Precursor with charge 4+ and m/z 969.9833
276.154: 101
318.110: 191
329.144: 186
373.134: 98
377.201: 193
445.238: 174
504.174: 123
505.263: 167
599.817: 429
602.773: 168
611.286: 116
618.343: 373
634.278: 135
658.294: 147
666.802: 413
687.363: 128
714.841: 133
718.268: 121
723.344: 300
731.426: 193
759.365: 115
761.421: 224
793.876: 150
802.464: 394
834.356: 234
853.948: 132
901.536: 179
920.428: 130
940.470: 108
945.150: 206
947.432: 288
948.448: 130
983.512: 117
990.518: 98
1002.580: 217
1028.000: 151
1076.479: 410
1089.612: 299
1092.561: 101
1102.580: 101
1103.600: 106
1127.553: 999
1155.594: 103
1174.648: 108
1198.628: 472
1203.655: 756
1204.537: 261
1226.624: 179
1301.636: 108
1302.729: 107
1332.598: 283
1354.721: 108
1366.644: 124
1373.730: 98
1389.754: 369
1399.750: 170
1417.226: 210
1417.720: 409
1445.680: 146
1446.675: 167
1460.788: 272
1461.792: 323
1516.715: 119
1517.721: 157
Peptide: MEGADVDVNLPEANIDTKAPDVDIKVPEVDIEGPSGK
Confidence in the match: 90%
Mods: none; Elemental formula: C166H270N42O62S; Precursor mass error: +1.4 ppm; Explained intensity: 21%; Bonds covered: 9 of 36; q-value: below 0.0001; Organism: Sparus aurata; Precursor neutral mass: 3875.904 Da; Order taken from the database: M1-G3, A4-D5, V6-D7, V8-L10, P11-I24, P27-D30, I31-E32, G33-K37
Matched peaks: y11 1127.553, y27^2+ M+1 1417.720, y27^2+ 1417.226, y27^3+ 945.150, b3 318.110, y12 1226.624, y5 445.238, y7 687.363, b5 504.174, b7 718.268, y13 1354.721
Probable second peptide in the scan: SSSESRAELEQQLASVNSTVAILQTEK [z=3] - y2 276.154, y3 377.201, y4 505.263, y5 618.343, b6 634.278, y6 731.426, y7 802.464, b8 834.356, y8 901.536, y9 1002.580, b10 1076.479, y10 1089.612, y11 1203.655, b11 1204.537, y12 1302.729, b12 1332.598, y13 1389.754, b13 1445.680, y14 1460.788, b14 1516.715

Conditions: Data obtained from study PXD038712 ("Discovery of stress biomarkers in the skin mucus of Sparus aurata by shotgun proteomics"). The sample comes from Sparus aurata. Experimental condition: material: skin mucus; treatment: hypoxia. The digesting enzyme was trypsin. Run on Q Exactive.